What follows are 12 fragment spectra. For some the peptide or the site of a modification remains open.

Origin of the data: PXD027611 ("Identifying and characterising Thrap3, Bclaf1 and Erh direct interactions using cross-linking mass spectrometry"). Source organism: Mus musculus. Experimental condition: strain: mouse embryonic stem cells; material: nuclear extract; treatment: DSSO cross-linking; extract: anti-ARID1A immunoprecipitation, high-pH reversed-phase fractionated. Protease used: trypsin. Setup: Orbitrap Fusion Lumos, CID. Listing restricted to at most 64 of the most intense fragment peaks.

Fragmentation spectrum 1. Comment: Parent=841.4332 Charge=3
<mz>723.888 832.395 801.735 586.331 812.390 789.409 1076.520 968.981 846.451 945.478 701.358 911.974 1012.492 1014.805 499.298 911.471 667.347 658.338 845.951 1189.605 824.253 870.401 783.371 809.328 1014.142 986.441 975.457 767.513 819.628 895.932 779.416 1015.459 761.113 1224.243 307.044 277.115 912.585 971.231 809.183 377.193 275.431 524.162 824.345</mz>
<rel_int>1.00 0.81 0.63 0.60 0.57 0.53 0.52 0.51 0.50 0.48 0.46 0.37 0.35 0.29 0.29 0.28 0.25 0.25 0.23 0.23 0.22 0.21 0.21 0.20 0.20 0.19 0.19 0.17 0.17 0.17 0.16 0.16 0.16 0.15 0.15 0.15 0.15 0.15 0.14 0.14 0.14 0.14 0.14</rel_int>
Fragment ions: y4 = 499.298; y5 = 586.331; y6 = 701.358; y7 = 832.395; y8 = 945.478; y9 = 1076.520; y10 = 1189.605; y20+++ = 779.416; b12++ = 667.347; b13++ = 723.888; b14++ = 789.409; b15++ = 845.951; b16++ = 911.471; b17++ = 968.981; b18++ = 1012.492; b12-H2O++ = 658.338; b16++ 13C = 911.974
ID: GEVRPDITHQSLLMLMDSPLNR
Match probability: 90%
Modifications: none; Organism: Mus musculus; Specificity: one end was not made by the enzyme

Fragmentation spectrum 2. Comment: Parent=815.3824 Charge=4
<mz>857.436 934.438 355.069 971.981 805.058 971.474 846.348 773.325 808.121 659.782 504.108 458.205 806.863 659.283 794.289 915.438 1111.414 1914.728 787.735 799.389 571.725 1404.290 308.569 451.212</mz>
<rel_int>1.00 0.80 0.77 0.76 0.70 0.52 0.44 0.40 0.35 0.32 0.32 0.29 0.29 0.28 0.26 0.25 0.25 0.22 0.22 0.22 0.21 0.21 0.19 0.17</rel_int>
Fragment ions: y16++ = 857.436; y19++ = 971.474; y24+++ = 805.058; y27+++ = 915.438; y28+++ = 934.438; b4 = 458.205; b8 = 846.348; y19++ 13C = 971.981
ID: MTPQGPSM[Oxidation]GPPGYGGNPSVR[Dimethyl]PGLAQSGMDQSR
Match probability: 20%
Next best: M[Oxidation]TPQGPSMGPPGYGGNPSVR[Dimethyl]PGLAQSGMDQSR 10%; something else 70%
These differ only in where the modification sits.

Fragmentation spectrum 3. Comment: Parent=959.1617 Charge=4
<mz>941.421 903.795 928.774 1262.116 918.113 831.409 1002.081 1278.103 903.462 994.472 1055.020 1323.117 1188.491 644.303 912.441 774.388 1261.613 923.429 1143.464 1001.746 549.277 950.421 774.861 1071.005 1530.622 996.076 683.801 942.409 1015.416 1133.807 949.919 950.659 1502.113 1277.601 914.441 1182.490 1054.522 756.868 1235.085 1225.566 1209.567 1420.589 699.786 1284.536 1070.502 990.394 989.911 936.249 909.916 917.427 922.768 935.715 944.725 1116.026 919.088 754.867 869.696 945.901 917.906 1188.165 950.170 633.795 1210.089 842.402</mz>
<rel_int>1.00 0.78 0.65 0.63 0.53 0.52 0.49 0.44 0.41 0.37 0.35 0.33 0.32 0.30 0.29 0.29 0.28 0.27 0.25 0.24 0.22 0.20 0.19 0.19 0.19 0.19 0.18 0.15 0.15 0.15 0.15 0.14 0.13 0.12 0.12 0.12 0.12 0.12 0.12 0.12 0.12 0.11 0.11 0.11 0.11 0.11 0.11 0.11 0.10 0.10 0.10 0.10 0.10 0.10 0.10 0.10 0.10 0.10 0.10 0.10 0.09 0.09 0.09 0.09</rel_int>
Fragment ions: y5 = 549.277; y7 = 774.388; y8 = 831.409; y9 = 994.472; y11 = 1209.567; y12++ = 633.795; y15++ = 774.861; b19++ = 989.911; b22++ = 1143.464; b25++ = 1284.536; b28++ = 1420.589; b29++ = 1502.113; b30++ = 1530.622
ID: QPSGGQMHSGVGSYQQN[Deamidated]SM[Oxidation]GSYGPQGSQYGPQGGYPR
Match probability: 15%
Next best: QPSGGQM[Oxidation]HSGVGSYQQN[Deamidated]SMGSYGPQGSQYGPQGGYPR 15%; Q[Deamidated]PSGGQM[Oxidation]HSGVGSYQQNSMGSYGPQGSQYGPQGGYPR 5%; something else 65%
These differ only in where the modification sits.

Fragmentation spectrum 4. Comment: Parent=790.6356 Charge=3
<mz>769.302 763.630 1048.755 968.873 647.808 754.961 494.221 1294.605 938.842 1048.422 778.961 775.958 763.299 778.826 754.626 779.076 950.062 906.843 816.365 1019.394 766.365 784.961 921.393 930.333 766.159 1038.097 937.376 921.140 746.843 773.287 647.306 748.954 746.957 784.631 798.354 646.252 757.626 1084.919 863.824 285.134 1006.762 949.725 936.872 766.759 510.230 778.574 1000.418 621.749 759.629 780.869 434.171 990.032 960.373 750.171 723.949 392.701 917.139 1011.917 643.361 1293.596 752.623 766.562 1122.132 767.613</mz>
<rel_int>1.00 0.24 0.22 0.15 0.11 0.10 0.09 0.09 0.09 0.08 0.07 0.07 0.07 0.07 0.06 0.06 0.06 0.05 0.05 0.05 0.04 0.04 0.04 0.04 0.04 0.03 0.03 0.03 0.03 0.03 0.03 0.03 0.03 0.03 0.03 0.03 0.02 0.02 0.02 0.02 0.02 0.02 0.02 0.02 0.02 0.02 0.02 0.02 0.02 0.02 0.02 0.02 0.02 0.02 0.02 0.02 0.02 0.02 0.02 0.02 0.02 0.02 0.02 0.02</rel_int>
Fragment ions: y4 = 494.221; y17++ = 968.873; y18++ = 1019.394; y19++ = 1084.919; y20+++ = 752.623; b4 = 434.171; y17-CH4SO++ = 936.872; y17-NH3++ = 960.373; precursor-CH4SO+++ = 769.302; precursor-H2O+++ = 784.631; precursor-NH3+++ = 784.961; y17-CH4SO++ 13C = 937.376
ID: NSMTPNPGYQPSM[Oxidation]NTSDMMGR with a calcium ion in place of two protons (+37.947 Da); the site is not settled
Match probability: 35%
Next best: something else 65%

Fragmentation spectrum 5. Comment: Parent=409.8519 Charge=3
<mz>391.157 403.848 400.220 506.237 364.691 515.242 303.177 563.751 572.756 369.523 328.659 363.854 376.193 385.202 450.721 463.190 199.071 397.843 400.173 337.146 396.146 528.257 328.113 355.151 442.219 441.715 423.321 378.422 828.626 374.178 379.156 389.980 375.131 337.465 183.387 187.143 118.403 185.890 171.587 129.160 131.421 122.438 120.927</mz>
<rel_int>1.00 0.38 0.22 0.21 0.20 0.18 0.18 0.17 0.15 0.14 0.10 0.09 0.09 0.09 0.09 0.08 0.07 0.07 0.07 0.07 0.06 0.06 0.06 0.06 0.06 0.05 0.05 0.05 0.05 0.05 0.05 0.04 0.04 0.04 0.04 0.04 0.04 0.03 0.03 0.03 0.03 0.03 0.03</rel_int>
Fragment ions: y2 = 303.177; y5++ = 328.659; y6++ = 385.202; y7++ = 450.721; y8++ = 515.242; y9++ = 563.751; b2 = 199.071; b3 = 328.113; b6++ = 355.151; b8++ = 463.190; y6-H2O++ = 376.193; y7-H2O++ = 441.715; y8-H2O++ = 506.237; precursor-H2O+++ = 403.848; y7-H2O++ 13C = 442.219
ID: TD[Dehydrated]EMLHTDQR
Match probability: 50%
Next best: T[Dehydrated]DEMLHTDQR 30%; TDE[Dehydrated]MLHTDQR 10%
These differ only in where the modification sits.
Organism: Mus musculus

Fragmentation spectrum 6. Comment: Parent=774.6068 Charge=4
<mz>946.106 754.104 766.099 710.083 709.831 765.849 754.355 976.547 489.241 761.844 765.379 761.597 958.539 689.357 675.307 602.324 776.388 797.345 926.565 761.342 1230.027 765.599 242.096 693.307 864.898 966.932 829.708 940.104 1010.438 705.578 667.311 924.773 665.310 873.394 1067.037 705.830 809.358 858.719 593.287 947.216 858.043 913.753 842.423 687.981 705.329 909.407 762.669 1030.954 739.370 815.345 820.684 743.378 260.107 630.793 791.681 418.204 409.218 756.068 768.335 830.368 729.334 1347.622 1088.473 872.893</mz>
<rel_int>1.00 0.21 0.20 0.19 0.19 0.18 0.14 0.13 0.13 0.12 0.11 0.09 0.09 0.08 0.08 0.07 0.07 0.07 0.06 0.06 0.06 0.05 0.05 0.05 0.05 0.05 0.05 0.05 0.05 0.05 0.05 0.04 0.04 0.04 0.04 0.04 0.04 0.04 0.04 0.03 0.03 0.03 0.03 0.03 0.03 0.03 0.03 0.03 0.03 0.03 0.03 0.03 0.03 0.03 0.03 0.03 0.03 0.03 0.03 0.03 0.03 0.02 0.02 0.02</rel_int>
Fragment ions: y3 = 418.204; y4 = 489.241; y5 = 602.324; y6 = 689.357; y7 = 776.388; y12++ = 675.307; y14++ = 809.358; y16++ = 909.407; y17++ = 966.932; y18++ = 1010.438; y25+++ = 913.753; y26+++ = 946.106; y26++++ = 709.831; b2 = 260.107; b19+++ = 693.307; b2-H2O = 242.096; b5-NH3 = 593.287; b12-H2O++ = 630.793; b16-H2O++ = 864.898; b19-NH3++ = 1030.954; y26++++ 13C = 710.083
ID: QMPPRPPSGQSDSIMHPSM[Oxidation]NQSSIAQDR
Match probability: 50%
Next best: QMPPRPPSGQSDSIM[Oxidation]HPSMNQSSIAQDR 35%
These differ only in where the modification sits.
Organism: Mus musculus

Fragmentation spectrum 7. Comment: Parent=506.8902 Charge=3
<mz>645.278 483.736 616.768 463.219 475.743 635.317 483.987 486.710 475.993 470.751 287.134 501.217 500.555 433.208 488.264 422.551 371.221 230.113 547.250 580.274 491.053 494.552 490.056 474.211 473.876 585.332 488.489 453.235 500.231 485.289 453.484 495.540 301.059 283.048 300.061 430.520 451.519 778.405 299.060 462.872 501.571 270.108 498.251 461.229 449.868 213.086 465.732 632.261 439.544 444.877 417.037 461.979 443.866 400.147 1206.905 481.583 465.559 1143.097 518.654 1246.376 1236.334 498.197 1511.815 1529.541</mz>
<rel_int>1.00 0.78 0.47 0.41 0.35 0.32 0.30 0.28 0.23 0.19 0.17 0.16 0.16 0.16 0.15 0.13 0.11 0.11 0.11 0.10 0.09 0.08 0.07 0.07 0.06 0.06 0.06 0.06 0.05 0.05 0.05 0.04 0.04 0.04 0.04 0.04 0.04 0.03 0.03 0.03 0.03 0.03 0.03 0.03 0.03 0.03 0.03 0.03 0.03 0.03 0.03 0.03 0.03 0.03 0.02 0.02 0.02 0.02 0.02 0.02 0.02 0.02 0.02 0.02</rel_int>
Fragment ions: y2 = 230.113; y3 = 287.134; y5 = 547.250; b9++ = 486.710; b11++ = 616.768; b12++ = 645.278; y2-NH3 = 213.086; y3-NH3 = 270.108; b8-NH3++ = 400.147; precursor-NH3+++ = 501.217
ID: MAHASM[Oxidation]GNRPYGPN
Match probability: 30%
Next best: M[Oxidation]AHASMGNRPYGPN 10%; something else 60%
These differ only in where the modification sits.

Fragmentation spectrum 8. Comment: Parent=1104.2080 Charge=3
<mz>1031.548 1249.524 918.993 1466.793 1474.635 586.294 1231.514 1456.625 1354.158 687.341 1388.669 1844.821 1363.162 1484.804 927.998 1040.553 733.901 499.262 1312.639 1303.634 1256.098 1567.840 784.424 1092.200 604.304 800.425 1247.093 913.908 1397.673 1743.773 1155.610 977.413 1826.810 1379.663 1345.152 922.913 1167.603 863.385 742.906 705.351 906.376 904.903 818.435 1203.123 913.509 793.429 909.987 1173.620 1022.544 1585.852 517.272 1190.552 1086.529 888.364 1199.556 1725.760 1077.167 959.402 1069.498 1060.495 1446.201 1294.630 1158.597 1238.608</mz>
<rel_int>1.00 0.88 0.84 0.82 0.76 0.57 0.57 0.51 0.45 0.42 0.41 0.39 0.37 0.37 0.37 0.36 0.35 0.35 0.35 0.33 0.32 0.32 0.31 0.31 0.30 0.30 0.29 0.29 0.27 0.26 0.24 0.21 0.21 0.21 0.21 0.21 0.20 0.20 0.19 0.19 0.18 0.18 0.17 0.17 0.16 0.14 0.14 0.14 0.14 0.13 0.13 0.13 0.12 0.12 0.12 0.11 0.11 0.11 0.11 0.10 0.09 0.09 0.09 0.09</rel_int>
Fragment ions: nothing assigned
ID: no confident match

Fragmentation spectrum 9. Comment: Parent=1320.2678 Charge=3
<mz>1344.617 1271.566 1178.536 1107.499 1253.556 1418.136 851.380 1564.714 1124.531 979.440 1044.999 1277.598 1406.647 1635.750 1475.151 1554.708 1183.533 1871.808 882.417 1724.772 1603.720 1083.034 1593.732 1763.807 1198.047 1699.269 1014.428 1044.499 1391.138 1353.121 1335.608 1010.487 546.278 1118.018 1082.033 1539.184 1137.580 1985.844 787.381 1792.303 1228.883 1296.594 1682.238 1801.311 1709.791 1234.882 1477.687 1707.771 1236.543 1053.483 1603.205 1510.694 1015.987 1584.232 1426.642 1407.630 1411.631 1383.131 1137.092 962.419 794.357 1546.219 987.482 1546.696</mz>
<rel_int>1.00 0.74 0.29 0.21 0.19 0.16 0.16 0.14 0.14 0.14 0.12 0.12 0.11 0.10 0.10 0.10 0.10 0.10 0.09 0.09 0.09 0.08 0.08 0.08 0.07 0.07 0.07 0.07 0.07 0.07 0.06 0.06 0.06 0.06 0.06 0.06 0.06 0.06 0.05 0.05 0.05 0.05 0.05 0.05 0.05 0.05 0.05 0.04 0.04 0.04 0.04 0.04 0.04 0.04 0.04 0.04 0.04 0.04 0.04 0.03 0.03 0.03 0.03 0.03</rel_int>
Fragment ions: y4 = 546.278; y6 = 794.357; y7 = 851.380; y8 = 979.440; y9 = 1107.499; y10 = 1178.536; y11 = 1277.598; y12 = 1406.647; y13 = 1477.687; y14 = 1564.714; y15 = 1635.750; y16 = 1763.807; y18++ = 987.482; y19++ = 1015.987; y20++ = 1044.499; y26++ = 1418.136; y27++ = 1475.151; y28++ = 1539.184; y29++ = 1603.205; y31++ = 1682.238; b11 = 1010.487; b12 = 1124.531; b18 = 1871.808; b20 = 1985.844; y7-CH4SO = 787.381; y8-NH3 = 962.419; y14-H2O = 1546.696; b14-NH3 = 1335.608; y20++ 13C = 1044.999; y29++ 13C = 1603.720
ID: VSAPPGSSAQQNMPPQM[Dioxidation]MGGPIQASAEVAQQGTM[Oxidation]WQGR
Match probability: 35%
Next best: VSAPPGSSAQQNMPPQMM[Dioxidation]GGPIQASAEVAQQGTM[Oxidation]WQGR 35%; VSAPPGSSAQQNM[Dioxidation]PPQMMGGPIQASAEVAQQGTM[Oxidation]WQGR 20%; something else 10%
These differ only in where the modification sits.
Organism: Mus musculus

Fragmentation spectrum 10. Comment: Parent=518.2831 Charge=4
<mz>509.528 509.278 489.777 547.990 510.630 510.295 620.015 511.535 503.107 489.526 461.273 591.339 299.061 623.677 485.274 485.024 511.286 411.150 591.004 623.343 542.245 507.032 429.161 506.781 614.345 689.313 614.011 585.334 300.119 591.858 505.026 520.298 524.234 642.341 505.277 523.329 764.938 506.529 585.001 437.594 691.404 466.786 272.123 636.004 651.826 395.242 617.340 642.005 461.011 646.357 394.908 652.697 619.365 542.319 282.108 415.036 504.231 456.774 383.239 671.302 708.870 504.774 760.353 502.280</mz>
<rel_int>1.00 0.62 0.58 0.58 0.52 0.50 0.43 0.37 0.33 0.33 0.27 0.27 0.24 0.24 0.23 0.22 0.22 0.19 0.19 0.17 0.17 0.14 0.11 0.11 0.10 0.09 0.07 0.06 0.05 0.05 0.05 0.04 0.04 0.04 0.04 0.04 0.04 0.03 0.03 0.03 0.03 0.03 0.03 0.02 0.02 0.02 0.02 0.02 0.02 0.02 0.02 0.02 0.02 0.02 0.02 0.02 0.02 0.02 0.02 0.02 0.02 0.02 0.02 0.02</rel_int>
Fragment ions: y3 = 383.239; y4 = 520.298; y5 = 619.365; y8++ = 466.786; y9++ = 523.329; y10++ = 591.858; y10+++ = 394.908; y11+++ = 437.594; y12++ = 691.404; y12+++ = 461.273; y13++ = 764.938; y13+++ = 510.295; y14+++ = 547.990; y15+++ = 591.004; y16+++ = 620.015; y17++++ = 489.526; b3 = 300.119; b4 = 429.161; b5 = 542.245; b6 = 689.313; b7 = 760.353; b17+++ = 642.005; b3-H2O = 282.108; b4-H2O = 411.150; b5-H2O = 524.234; b6-H2O = 671.302; b9-H2O++ = 504.231; a3 = 272.123; y10+++ 13C = 395.242; y17++++ 13C = 489.777; y13+++ 13C = 510.630; y15+++ 13C = 591.339; b17+++ 13C = 642.341
ID: [Formyl]-SPSELFAQHIVTIVHHVK
Match probability: 85%
Next best: something else 15%
Modifications: formylation on the N-terminus; Organism: Mus musculus

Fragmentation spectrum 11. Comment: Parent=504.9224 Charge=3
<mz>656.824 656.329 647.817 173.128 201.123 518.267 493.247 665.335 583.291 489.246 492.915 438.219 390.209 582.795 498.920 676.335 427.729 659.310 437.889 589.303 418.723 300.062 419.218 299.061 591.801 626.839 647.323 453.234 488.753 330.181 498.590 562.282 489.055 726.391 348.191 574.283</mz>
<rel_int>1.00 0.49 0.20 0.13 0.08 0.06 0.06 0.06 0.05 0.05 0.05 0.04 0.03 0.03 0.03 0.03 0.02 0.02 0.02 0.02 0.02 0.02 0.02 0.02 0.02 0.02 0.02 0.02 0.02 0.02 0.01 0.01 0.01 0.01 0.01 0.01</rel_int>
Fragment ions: y3 = 390.209; y4 = 518.267; y5 = 589.303; y6 = 676.335; y10++ = 583.291; y11++ = 656.824; y11+++ = 438.219; b2 = 201.123; b3 = 348.191; b6 = 726.391; b7++ = 419.218; b10++ = 562.282; y6-NH3 = 659.310; y10-H2O++ = 574.283; y11-H2O++ = 647.817; b3-H2O = 330.181; b9-H2O++ = 489.246; a2 = 173.128; precursor-H2O+++ = 498.920
ID: SIFQHIQ[Ammonia-loss]SAQSQR
Match probability: 65%
Next best: SIFQ[Ammonia-loss]HIQSAQSQR 5%; something else 30%
These differ only in where the modification sits.

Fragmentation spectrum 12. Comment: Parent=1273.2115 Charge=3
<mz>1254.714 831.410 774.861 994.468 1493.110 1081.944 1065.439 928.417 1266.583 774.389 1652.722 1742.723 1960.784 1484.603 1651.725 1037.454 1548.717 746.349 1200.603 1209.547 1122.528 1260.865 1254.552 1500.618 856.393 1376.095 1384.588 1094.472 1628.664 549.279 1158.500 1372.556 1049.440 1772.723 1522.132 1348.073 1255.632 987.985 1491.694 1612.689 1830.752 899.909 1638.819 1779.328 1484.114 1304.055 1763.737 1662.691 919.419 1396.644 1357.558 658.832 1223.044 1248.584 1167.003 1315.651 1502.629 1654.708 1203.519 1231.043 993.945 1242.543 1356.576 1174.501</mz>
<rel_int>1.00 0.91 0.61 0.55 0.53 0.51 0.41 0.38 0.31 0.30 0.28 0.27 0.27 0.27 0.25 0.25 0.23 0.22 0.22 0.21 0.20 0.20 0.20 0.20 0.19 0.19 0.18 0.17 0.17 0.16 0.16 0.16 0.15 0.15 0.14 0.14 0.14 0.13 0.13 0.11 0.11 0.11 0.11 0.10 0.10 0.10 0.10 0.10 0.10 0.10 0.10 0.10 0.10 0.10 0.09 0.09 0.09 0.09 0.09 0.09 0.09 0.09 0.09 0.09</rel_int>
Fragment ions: y5 = 549.279; y7 = 774.389; y8 = 831.410; y9 = 994.468; y10 = 1122.528; y11 = 1209.547; y12 = 1266.583; y14 = 1491.694; y14++ = 746.349; y15 = 1548.717; y15++ = 774.861; y16++ = 856.393; y17++ = 899.909; y18++ = 928.417; y19++ = 993.945; y20++ = 1037.454; y21++ = 1094.472; y22++ = 1158.500; y24++ = 1304.055; y26++ = 1376.095; b15 = 1502.629; y12-H2O = 1248.584; y18-H2O++ = 919.419; b11-H2O = 1049.440; b14-H2O = 1356.576; b14-NH3 = 1357.558; b15-H2O = 1484.603; b16-H2O = 1612.689
ID: Q[Deamidated]PSGGQMHSGVGSYQQNSMGSYGPQGSQYGPQGGYPR
Match probability: 90%
Modifications: deamidation on Q1; Organism: Mus musculus